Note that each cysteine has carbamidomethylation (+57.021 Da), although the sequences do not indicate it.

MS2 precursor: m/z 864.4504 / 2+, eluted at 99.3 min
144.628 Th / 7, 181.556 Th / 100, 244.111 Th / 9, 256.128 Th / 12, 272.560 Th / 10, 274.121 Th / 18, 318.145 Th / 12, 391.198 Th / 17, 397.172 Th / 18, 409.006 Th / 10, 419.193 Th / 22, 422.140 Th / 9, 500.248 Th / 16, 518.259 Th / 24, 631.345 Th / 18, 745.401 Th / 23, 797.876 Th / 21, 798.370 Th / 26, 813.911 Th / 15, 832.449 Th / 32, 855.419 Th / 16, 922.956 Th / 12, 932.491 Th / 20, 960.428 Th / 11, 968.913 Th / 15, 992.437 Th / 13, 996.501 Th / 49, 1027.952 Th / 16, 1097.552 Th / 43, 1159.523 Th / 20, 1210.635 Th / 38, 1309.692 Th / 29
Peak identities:
996.501,y8
1097.552,y9
1210.635,y10
1309.692,y11
813.911,y14++
256.128,b3
419.193,b4
518.259,b5
631.345,b6
500.248,b5-H2O
391.198,a4
832.449,precursor-CH4SO++
318.145,internal-PGY
Suggested sequence: TPGYVITPYTM[+15.9949]DLLK - probable
Chemical formula: C80H126N16O24S | Matched intensity: 47% | Species: Mus musculus | Stretches of unproven order: P2-G3, P8-K15

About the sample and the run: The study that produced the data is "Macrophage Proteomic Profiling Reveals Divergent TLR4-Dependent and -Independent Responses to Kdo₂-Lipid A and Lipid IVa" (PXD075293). Sampled organism(s): Mus musculus. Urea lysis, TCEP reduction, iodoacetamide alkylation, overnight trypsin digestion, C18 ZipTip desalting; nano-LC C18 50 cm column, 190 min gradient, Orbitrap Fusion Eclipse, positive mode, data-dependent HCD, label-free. Experimental condition: strain: immortalized bone-marrow-derived macrophages (iBMDM); material: cells; genotype: wild type; treatment: Pam3CSK4 priming then transfected Kdo2-lipid A (double stimulation); time: 6 h priming then 24 h transfection. Digestion protease: trypsin. Dissociation method: HCD.